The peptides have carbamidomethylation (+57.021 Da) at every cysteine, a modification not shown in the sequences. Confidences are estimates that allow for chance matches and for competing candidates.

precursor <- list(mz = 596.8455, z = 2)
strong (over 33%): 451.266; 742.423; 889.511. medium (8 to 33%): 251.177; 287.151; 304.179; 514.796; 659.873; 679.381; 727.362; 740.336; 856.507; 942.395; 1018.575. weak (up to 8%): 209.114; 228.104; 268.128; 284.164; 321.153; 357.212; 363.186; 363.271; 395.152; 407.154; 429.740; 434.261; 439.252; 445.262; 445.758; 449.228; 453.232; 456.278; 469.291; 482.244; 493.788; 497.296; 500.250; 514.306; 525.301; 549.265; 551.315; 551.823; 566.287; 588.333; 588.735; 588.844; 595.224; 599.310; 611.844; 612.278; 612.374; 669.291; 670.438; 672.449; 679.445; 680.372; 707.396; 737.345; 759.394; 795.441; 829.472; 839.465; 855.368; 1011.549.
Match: FRPLIDLYR (confident)
Share of listed intensity explained: 56%
Cleavages seen: 5 of 8
Order taken from the database: F1-R2, P3-L4, L7-Y8
Labelled peaks:
- b2-NH3, 287.15
- b2, 304.18
- y2-NH3, 321.15
- int. PLID, 439.25
- y7++, 445.26
- y3, 451.27
- b4-NH3, 497.30
- b4, 514.31
- y8-NH3++, 514.80
- y4-NH3, 549.27
- y4, 566.29
- parent-NH3++, 588.33
- y5, 679.38
- b6, 742.42
- y7, 889.51
- b8, 1018.58

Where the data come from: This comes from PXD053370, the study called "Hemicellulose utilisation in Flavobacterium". Source species: Flavobacterium sp. F52. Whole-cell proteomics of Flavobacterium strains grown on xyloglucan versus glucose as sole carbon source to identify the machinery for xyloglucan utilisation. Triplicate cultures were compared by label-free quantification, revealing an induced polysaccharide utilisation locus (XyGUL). Conditions of this sample: material: whole cells; medium: minimal A medium with glucose. Protease for the digest: trypsin. Acquisition instrument: Orbitrap Fusion.